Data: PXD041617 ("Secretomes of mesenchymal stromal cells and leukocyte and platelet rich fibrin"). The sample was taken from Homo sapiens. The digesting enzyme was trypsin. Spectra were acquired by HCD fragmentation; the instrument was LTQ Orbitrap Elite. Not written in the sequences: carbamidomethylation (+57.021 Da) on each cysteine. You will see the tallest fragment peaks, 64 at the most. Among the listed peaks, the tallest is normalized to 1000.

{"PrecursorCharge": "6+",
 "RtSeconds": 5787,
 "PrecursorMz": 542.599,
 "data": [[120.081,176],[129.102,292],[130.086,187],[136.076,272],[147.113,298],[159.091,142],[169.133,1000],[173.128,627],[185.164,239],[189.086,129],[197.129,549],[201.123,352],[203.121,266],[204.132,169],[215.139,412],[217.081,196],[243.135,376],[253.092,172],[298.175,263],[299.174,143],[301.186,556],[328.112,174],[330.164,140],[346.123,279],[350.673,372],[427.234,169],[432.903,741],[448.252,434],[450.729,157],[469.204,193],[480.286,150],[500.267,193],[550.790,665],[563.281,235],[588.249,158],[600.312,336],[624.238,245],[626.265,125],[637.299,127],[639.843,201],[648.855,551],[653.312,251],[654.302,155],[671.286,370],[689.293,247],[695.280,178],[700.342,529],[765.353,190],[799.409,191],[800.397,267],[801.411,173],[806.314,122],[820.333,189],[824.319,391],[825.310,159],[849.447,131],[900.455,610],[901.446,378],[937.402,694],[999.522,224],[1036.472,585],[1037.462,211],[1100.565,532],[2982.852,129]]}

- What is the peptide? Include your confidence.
  LESEETMVLEAHDAQGDVPVTVTVHDFPGK (99%)

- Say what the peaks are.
  immonium F: 120.081
y1-H2O: 129.102
y1-NH3: 130.086
y1: 147.113
internal VP-CO: 169.133
internal VT-CO: 173.128
internal ES-CO: 189.086
internal VP: 197.129
internal VT: 201.123
y2: 204.132
a2: 215.139
internal ES: 217.081
b2: 243.135
internal HD: 253.092
internal PVT: 298.175
y3: 301.186
internal ESE-H2O: 328.112
b3: 330.164
internal ESE: 346.123
y6++: 350.673
y12+++: 432.903
y4: 448.252
y8++: 450.729
y9++: 500.267
y10++: 550.790
y5: 563.281
b5: 588.249
y12-H2O++: 639.843
y12++: 648.855
b6-H2O: 671.286
b6: 689.293
y6: 700.342
y7: 799.409
b7: 820.333
y8: 900.455
y9: 999.522
y10: 1100.565

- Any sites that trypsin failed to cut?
  The peptide contains none.

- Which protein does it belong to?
  Complement C3 (C3, P01024), residues 36 to 65.

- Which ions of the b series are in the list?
  b2, b3, b5, b6 and b7.

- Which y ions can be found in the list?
  y1, y2, y3, y4, y5, y6, y7, y8, y9, y10 and y12.